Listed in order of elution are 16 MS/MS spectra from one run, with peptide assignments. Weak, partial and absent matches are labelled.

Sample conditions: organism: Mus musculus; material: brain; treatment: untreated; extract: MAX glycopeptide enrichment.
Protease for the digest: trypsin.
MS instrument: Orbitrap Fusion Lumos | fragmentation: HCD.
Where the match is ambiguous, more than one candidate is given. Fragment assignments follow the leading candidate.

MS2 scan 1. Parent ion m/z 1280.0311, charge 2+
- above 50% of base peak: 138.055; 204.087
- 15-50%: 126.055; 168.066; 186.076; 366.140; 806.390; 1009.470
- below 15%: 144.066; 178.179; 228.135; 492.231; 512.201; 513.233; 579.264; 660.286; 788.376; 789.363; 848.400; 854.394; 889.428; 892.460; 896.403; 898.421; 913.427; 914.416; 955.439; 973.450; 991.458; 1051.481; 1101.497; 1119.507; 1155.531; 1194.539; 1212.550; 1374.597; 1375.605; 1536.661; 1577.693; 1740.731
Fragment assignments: 492.231 = y4, 579.264 = y5 +S, 228.135 = b2 +NI, 660.286 = b6, 513.233 = b5-H2O, 138.055 = oxonium HexNAc fragment, 144.066 = oxonium HexNAc fragment, 168.066 = oxonium HexNAc-2H2O, 186.076 = oxonium HexNAc-H2O, 204.087 = oxonium HexNAc, 366.140 = oxonium HexHexNAc, 512.201 = oxonium HexHexNAcFuc, 806.390 = Y0, 1009.470 = Y1, 1155.531 = Y1+Fuc, 1212.550 = Y2, 1374.597 = Y3, 1536.661 = Y4, 1375.605 = Y3 13C
Ranking:
1. NISSEEK carrying about 1753 Da of N-glycan of unsettled composition [90%]
Measured neutral mass: 2558.048 Da

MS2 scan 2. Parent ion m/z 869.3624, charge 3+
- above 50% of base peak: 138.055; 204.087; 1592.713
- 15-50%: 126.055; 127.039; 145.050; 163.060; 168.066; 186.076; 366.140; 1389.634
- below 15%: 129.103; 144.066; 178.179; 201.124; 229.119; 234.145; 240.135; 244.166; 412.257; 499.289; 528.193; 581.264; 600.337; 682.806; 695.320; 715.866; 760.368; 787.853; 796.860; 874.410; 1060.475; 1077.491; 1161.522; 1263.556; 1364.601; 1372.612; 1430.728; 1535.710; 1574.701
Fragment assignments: 244.166 = y2 +PK, 412.257 = y4 +PA, 499.289 = y5 +S, 600.337 = y6 +T, 760.368 = y7 +C[Carbamidomethyl], 874.410 = y8 +N, 1060.475 = y10 +GE, 1161.522 = y11 +T, 581.264 = y11++, 229.119 = b2 +VE, 129.103 = y1-H2O, 201.124 = a2, 138.055 = oxonium HexNAc fragment, 144.066 = oxonium HexNAc fragment, 168.066 = oxonium HexNAc-2H2O, 186.076 = oxonium HexNAc-H2O, 204.087 = oxonium HexNAc, 366.140 = oxonium HexHexNAc, 528.193 = oxonium Hex2HexNAc, 695.320 = Y0++, 796.860 = Y1++, 1389.634 = Y0, 1592.713 = Y1
Ranking:
1. VETGEN[Glycan:HexNAc2Hex5]C[Carbamidomethyl]TSPAPK [90%]
Measured neutral mass: 2605.065 Da

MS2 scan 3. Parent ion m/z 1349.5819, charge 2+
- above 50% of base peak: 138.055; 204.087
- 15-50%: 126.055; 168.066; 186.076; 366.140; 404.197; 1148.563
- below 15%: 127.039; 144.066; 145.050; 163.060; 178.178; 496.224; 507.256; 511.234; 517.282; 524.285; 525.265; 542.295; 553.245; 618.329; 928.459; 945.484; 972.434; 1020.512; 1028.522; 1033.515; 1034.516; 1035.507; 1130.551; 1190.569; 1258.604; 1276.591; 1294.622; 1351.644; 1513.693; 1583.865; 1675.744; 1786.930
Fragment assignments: 404.197 = y3 +PC[Carbamidomethyl]K, 517.282 = y4 +L, 618.329 = y5 +T, 542.295 = b6, 524.285 = b6-H2O, 525.265 = b6-NH3, 138.055 = oxonium HexNAc fragment, 144.066 = oxonium HexNAc fragment, 168.066 = oxonium HexNAc-2H2O, 186.076 = oxonium HexNAc-H2O, 204.087 = oxonium HexNAc, 366.140 = oxonium HexHexNAc, 945.484 = Y0, 1148.563 = Y1, 1294.622 = Y1+Fuc, 1351.644 = Y2, 1513.693 = Y3, 1675.744 = Y4
Ranking:
1. GGNVTLPC[Carbamidomethyl]K carrying about 1753 Da of N-glycan of unsettled composition [90%]
Measured neutral mass: 2697.149 Da

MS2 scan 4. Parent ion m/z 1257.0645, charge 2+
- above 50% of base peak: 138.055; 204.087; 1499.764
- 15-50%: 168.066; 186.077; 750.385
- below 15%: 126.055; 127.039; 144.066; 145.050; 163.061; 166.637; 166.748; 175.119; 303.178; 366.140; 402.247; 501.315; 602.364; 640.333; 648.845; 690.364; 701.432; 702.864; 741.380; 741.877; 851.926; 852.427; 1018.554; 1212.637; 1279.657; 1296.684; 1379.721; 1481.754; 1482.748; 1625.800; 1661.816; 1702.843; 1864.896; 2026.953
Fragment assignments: 175.119 = y1 +R, 303.178 = y2 +Q, 402.247 = y3 +V, 501.315 = y4 +V, 602.364 = y5 +T, 701.432 = y6 +V, 138.055 = oxonium HexNAc fragment, 144.066 = oxonium HexNAc fragment, 168.066 = oxonium HexNAc-2H2O, 186.077 = oxonium HexNAc-H2O, 204.087 = oxonium HexNAc, 366.140 = oxonium HexHexNAc, 648.845 = Y0++, 750.385 = Y1++, 851.926 = Y2++, 1296.684 = Y0, 1499.764 = Y1, 1702.843 = Y2, 1864.896 = Y3, 2026.953 = Y4, 852.427 = Y2++ 13C
Ranking:
1. WTGHNVTVVQR carrying about 1216 Da of N-glycan of unsettled composition [90%]
Measured neutral mass: 2512.114 Da

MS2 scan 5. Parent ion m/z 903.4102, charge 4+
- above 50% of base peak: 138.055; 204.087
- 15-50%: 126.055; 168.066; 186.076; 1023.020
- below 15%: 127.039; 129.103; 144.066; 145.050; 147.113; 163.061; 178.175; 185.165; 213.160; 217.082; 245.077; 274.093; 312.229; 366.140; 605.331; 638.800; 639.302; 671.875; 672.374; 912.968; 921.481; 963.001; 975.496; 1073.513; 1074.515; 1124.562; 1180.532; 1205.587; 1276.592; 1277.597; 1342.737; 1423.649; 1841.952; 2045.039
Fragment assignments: none made
Ranking: no peptide assigned
Measured neutral mass: 3609.612 Da

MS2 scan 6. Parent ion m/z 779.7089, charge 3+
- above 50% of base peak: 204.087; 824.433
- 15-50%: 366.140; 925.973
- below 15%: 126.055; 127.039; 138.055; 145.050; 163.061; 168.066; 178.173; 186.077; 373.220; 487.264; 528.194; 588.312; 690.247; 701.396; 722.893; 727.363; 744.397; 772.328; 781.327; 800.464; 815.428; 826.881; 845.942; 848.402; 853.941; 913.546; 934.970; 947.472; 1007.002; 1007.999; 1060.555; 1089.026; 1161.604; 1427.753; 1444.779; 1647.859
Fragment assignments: 373.220 = y3 +PTR, 487.264 = y4 +N, 588.312 = y5 +T, 701.396 = y6 +I, 800.464 = y7 +V, 913.546 = y8 +L, 744.397 = b8, 727.363 = b8-NH3, 138.055 = oxonium HexNAc fragment, 168.066 = oxonium HexNAc-2H2O, 186.077 = oxonium HexNAc-H2O, 204.087 = oxonium HexNAc, 366.140 = oxonium HexHexNAc, 528.194 = oxonium Hex2HexNAc, 722.893 = Y0++, 824.433 = Y1++, 925.973 = Y2++, 1007.002 = Y3++, 1444.779 = Y0, 1647.859 = Y1
Ranking:
1. ANSTGTLVITNPTR carrying about 892 Da of N-glycan of unsettled composition [90%]
Measured neutral mass: 2336.105 Da

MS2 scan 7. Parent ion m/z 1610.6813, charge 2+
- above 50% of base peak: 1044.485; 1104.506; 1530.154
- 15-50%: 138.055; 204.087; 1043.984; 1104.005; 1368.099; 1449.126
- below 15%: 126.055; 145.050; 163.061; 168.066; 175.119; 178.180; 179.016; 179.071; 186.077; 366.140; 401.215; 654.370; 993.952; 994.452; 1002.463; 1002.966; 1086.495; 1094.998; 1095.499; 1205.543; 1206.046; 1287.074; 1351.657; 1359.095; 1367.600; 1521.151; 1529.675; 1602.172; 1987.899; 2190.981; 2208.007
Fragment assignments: none made
Ranking: no reliable match
Measured neutral mass: 3219.348 Da

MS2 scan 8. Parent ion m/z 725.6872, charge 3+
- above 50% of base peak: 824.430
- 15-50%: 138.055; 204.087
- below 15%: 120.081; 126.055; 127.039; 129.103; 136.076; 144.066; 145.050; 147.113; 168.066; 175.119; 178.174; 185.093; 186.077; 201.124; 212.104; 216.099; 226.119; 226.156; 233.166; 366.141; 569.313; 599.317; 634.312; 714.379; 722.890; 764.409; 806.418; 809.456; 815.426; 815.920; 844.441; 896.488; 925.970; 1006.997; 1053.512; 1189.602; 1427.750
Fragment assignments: none made
Ranking: no reliable match
Measured neutral mass: 2174.040 Da

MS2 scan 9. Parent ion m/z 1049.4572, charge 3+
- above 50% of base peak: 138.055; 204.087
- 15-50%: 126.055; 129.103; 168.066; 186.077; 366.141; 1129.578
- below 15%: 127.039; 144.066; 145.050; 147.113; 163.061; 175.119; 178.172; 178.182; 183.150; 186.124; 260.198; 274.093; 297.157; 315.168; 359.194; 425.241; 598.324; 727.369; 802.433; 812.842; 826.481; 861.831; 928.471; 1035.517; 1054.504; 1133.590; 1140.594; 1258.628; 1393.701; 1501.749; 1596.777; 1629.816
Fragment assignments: 147.113 = y1 +K, 260.198 = y2 +L, 802.433 = y7, 1129.578 = y10 +PTE, 1258.628 = y11 +E, 129.103 = y1-H2O, 138.055 = oxonium HexNAc fragment, 144.066 = oxonium HexNAc fragment, 168.066 = oxonium HexNAc-2H2O, 186.077 = oxonium HexNAc-H2O, 204.087 = oxonium HexNAc, 274.093 = oxonium NeuAc-H2O, 366.141 = oxonium HexHexNAc, 1501.749 = Y0
Ranking:
1. DKEPT[Glycan:O-HexNAc3Hex1NeuAc3]EGQEEVLK [90%]
Measured neutral mass: 3145.350 Da

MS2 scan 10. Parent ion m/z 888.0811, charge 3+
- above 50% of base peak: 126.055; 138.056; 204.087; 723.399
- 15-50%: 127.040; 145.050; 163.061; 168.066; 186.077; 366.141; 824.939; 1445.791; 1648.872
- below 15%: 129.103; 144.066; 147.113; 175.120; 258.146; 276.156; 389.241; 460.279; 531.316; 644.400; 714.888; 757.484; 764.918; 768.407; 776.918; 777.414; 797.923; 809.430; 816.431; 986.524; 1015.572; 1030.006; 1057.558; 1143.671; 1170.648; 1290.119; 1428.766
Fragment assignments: 147.113 = y1 +K, 276.156 = y2 +E, 389.241 = y3 +L, 460.279 = y4 +A, 531.316 = y5 +A, 644.400 = y6 +L, 757.484 = y7 +I, 1015.572 = y9 +EE, 1143.671 = y10 +K, 986.524 = b9, 1057.558 = b10 +A, 1170.648 = b11 +L, 129.103 = y1-H2O, 258.146 = y2-H2O, 138.056 = oxonium HexNAc fragment, 144.066 = oxonium HexNAc fragment, 168.066 = oxonium HexNAc-2H2O, 186.077 = oxonium HexNAc-H2O, 204.087 = oxonium HexNAc, 366.141 = oxonium HexHexNAc, 723.399 = Y0++, 824.939 = Y1++, 1445.791 = Y0, 1648.872 = Y1
Ranking:
1. NSTKEEILAALEK, glycosylated (about 1216 Da of glycan, composition uncertain) [90%]
Measured neutral mass: 2661.221 Da

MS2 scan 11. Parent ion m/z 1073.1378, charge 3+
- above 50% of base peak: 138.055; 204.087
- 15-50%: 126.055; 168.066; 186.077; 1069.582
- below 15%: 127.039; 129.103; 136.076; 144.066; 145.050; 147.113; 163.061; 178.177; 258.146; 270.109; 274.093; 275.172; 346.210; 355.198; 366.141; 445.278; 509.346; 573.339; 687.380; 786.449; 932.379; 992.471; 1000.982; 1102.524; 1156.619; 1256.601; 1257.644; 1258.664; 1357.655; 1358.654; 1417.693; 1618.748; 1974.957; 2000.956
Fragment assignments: 147.113 = y1 +K, 275.172 = y2 +Q, 346.210 = y3 +A, 445.278 = y4 +V, 573.339 = y5 +Q, 687.380 = y6 +N, 786.449 = y7 +V, 1069.582 = y9 +PW, 1156.619 = y10 +S, 1417.693 = y12 +C[Carbamidomethyl]T, 270.109 = b3 +GPD, 932.379 = b9, 129.103 = y1-H2O, 258.146 = y2-NH3, 138.055 = oxonium HexNAc fragment, 144.066 = oxonium HexNAc fragment, 168.066 = oxonium HexNAc-2H2O, 186.077 = oxonium HexNAc-H2O, 204.087 = oxonium HexNAc, 366.141 = oxonium HexHexNAc, 1000.982 = Y0++, 1102.524 = Y1++, 2000.956 = Y0
Ranking:
1. GPDLSNC[Carbamidomethyl]TSPWVNQVAQK, glycosylated (about 1216 Da of glycan, composition uncertain) [90%]
Measured neutral mass: 3216.392 Da

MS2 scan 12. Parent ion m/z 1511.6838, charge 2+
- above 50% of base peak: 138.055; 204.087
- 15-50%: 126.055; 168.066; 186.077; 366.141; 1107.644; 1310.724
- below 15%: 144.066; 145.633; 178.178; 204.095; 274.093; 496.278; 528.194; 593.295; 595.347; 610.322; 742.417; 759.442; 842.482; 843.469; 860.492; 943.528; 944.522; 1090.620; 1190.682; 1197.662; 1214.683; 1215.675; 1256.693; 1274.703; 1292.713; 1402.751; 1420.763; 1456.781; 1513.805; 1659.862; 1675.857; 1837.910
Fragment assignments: 496.278 = y4, 610.322 = y5 +N, 759.442 = b7, 860.492 = b8 +T, 593.295 = y5-NH3, 595.347 = b6-NH3, 742.417 = b7-NH3, 842.482 = b8-H2O, 843.469 = b8-NH3, 943.528 = b9-H2O, 944.522 = b9-NH3, 138.055 = oxonium HexNAc fragment, 144.066 = oxonium HexNAc fragment, 168.066 = oxonium HexNAc-2H2O, 186.077 = oxonium HexNAc-H2O, 204.087 = oxonium HexNAc, 366.141 = oxonium HexHexNAc, 528.194 = oxonium Hex2HexNAc, 1107.644 = Y0, 1310.724 = Y1, 1456.781 = Y1+Fuc, 1513.805 = Y2, 1659.862 = Y2+Fuc, 1675.857 = Y3, 1837.910 = Y4
Ranking:
1. VLTLANFTTK plus an N-glycan near 1915 Da; its composition is open [90%]
Measured neutral mass: 3021.353 Da

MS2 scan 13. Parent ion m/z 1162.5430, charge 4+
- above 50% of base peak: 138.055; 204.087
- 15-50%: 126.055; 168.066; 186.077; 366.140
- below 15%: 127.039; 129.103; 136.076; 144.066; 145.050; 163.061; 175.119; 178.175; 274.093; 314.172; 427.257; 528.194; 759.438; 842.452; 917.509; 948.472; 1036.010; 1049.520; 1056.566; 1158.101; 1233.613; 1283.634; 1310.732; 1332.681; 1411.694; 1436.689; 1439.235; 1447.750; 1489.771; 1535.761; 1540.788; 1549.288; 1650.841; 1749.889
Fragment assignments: 175.119 = y1 +R, 948.472 = y8, 1049.520 = y9 +T, 1283.634 = y11 +PH, 1411.694 = y12 +Q, 1036.010 = y18++, 314.172 = b3 +VDV, 427.257 = b4 +I, 138.055 = oxonium HexNAc fragment, 144.066 = oxonium HexNAc fragment, 168.066 = oxonium HexNAc-2H2O, 186.077 = oxonium HexNAc-H2O, 204.087 = oxonium HexNAc, 366.140 = oxonium HexHexNAc, 528.194 = oxonium Hex2HexNAc, 1447.750 = Y0++, 1549.288 = Y1++, 1650.841 = Y2++, 136.076 = imm(Y)
Ranking:
1. VDVIVANLTVTDKDQPHTPAWNAAYR plus an N-glycan near 1753 Da; its composition is open [90%]
Measured neutral mass: 4646.143 Da

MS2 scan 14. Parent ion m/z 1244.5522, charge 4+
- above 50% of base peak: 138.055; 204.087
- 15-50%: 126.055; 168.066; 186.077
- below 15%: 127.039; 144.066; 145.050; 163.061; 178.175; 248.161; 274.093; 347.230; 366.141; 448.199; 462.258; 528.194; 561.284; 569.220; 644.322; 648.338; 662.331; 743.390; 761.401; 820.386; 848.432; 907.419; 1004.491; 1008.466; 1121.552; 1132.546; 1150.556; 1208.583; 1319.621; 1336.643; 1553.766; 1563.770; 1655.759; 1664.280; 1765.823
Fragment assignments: 248.161 = y2 +TK, 347.230 = y3 +V, 462.258 = y4 +D, 648.338 = y5 +W, 820.386 = y7 +GD, 907.419 = y8 +S, 1008.466 = y9 +T, 1121.552 = y10 +I, 1208.583 = y11 +S, 1336.643 = y12 +Q, 1563.770 = y14 +NI, 448.199 = b3 +FYH, 561.284 = b4 +I, 662.331 = b5 +T, 761.401 = b6 +V, 848.432 = b7 +S, 1150.556 = b10 +SSQ, 1319.621 = y12-NH3, 644.322 = b5-H2O, 743.390 = b6-H2O, 1004.491 = b9-H2O, 1132.546 = b10-H2O, 138.055 = oxonium HexNAc fragment, 144.066 = oxonium HexNAc fragment, 168.066 = oxonium HexNAc-2H2O, 186.077 = oxonium HexNAc-H2O, 204.087 = oxonium HexNAc, 366.141 = oxonium HexHexNAc, 528.194 = oxonium Hex2HexNAc, 1664.280 = Y0++, 1765.823 = Y1++
Ranking:
1. FYHITVSSSQPNSSNDNIQSITSGDWDVTK, glycosylated (about 1648 Da of glycan, composition uncertain) [90%]
Measured neutral mass: 4974.180 Da

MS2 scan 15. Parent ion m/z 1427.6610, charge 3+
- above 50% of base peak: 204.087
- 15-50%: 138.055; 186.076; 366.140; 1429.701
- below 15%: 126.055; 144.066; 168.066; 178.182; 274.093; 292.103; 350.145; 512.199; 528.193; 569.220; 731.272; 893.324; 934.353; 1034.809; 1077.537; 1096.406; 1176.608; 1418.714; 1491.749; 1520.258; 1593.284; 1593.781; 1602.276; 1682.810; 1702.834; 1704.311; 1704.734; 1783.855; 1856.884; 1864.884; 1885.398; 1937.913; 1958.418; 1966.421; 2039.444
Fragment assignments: none made
Ranking: unassigned
Measured neutral mass: 4279.961 Da

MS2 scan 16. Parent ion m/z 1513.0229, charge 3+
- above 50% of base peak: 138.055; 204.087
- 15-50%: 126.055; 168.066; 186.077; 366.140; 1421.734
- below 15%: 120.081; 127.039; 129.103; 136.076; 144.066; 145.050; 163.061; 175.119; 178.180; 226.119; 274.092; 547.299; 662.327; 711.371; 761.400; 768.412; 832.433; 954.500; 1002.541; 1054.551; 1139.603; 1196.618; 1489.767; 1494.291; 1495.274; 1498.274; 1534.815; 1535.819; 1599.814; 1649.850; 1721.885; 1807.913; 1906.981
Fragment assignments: 175.119 = y1 +R, 547.299 = y4 +WVS, 662.327 = y5 +D, 761.400 = y6 +V, 832.433 = y7 +A, 1002.541 = y9 +GL, 1139.603 = y10 +H, 1421.734 = y13 +PNA, 711.371 = y13++, 1534.815 = y14 +L, 1649.850 = y15 +D, 1807.913 = y17 +SA, 1906.981 = y18 +V, 1196.618 = y23++, 138.055 = oxonium HexNAc fragment, 144.066 = oxonium HexNAc fragment, 168.066 = oxonium HexNAc-2H2O, 186.077 = oxonium HexNAc-H2O, 204.087 = oxonium HexNAc, 366.140 = oxonium HexHexNAc, 1498.274 = Y0++, 1599.814 = Y1++, 120.081 = imm(F), 1535.819 = y14 13C
Ranking:
1. AFIN[Glycan:HexNAc2Hex7]GTGVETVVSADLPNAHGLAVDWVSR as its M+1 isotope [90%]
Measured neutral mass: 4536.047 Da (M+1 peak)